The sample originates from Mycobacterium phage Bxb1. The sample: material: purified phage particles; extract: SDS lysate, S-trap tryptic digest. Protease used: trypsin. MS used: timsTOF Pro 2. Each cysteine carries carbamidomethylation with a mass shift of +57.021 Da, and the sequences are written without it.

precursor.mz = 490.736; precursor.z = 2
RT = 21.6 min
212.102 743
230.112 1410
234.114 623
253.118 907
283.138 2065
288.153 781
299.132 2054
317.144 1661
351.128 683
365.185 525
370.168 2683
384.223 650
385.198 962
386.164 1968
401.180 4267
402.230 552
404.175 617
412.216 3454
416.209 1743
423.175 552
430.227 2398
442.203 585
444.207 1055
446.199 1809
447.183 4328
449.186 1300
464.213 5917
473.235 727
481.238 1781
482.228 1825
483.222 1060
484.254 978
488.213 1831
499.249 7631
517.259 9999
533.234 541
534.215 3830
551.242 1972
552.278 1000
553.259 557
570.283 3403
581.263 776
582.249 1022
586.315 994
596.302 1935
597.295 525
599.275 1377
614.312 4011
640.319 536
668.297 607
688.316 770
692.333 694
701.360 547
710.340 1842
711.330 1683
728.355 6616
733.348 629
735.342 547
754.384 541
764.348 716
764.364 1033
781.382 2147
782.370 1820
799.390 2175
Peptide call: TQSISPNAY
Assignment confidence: firm
PTMs: none; Chemical formula: C42H65N11O16; Calculated monoisotopic mass: 979.4611 Da; Bonds covered: 7 of 8; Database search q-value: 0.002; Protein: Major capsid protein (14, Q9B0A7); Protein positions: 149-157; Taxon: Mycobacterium phage; Neutral mass: 979.457 Da; Peptide ends: one end was not made by the enzyme; Stretches of unproven order: T1-Q2
Annotated peaks:
m/z 212.102: b2-H2O
m/z 230.112: b2
m/z 253.118: y2
m/z 283.138: PNA internal
m/z 288.153: SIS internal
m/z 299.132: b3-H2O
m/z 317.144: b3
m/z 370.168: SPNA internal
m/z 402.230: a4
m/z 412.216: b4-H2O
m/z 416.209: QSIS internal
m/z 430.227: b4
m/z 446.199: y4-H2O
m/z 447.183: y4-NH3
m/z 464.213: y4
m/z 482.228: p-NH3++
m/z 499.249: b5-H2O
m/z 517.259: b5
m/z 533.234: y5-H2O
m/z 534.215: y5-NH3
m/z 551.242: y5
m/z 586.315: a6
m/z 596.302: b6-H2O
m/z 614.312: b6
m/z 710.340: b7-H2O
m/z 711.330: b7-NH3
m/z 728.355: b7
m/z 733.348: y7-H2O
m/z 781.382: b8-H2O
m/z 782.370: b8-NH3
m/z 799.390: b8